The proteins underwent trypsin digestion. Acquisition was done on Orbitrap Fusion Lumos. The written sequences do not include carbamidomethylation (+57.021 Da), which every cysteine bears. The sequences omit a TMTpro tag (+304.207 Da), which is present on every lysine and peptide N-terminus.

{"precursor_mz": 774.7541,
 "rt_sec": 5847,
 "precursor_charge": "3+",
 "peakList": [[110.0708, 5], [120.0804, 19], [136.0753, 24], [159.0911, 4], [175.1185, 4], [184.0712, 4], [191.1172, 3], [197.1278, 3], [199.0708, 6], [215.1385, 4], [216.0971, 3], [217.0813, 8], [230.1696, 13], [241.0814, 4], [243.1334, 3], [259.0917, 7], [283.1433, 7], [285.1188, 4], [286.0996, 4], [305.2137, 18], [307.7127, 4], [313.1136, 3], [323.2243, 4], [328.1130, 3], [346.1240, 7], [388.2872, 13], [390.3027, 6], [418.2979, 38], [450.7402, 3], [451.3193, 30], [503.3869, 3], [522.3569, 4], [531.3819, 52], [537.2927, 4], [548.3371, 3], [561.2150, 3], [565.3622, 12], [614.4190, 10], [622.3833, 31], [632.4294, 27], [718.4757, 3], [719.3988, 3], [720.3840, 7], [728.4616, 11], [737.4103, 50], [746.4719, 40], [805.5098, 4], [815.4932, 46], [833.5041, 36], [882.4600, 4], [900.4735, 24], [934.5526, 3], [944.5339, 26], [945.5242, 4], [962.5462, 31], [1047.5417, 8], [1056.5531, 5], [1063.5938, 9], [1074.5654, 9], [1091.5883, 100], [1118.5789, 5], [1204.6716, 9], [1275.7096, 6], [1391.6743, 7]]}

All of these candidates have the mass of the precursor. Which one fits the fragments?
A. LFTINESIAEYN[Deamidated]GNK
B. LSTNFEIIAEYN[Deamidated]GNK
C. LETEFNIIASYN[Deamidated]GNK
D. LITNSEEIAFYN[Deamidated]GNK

Answer D: LITNSEEIAFYN[Deamidated]GNK. Matching the b and y ions to the spectrum gives 7 for A, 7 for B, 7 for C and 17 for D.

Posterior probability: 99%
Peaks accounted for:
451.3193,y1 +K
565.3622,y2 +N
622.3833,y3 +G
737.4103,y4 +N[Deamidated]
900.4735,y5 +Y
450.7402,y5++
1047.5417,y6 +F
1118.5789,y7 +A
418.2979,b1 +L
531.3819,b2 +I
632.4294,b3 +T
746.4719,b4 +N
833.5041,b5 +S
962.5462,b6 +E
1091.5883,b7 +E
1204.6716,b8 +I
1275.7096,b9 +A
548.3371,y2-NH3
719.3988,y4-H2O
720.3840,y4-NH3
614.4190,b3-H2O
728.4616,b4-H2O
815.4932,b5-H2O
944.5339,b6-H2O
945.5242,b6-NH3
1074.5654,b7-NH3
390.3027,a1
503.3869,a2
718.4757,a4
805.5098,a5
934.5526,a6
1063.5938,a7
197.1278,internal IT-H2O
199.0708,internal SE-H2O
215.1385,internal IT
216.0971,internal TN
217.0813,internal SE
241.0814,internal EE-H2O
243.1334,internal EI
259.0917,internal EE
328.1130,internal SEE-H2O
346.1240,internal SEE
120.0804,immonium F
136.0753,immonium Y
305.2137,whole tag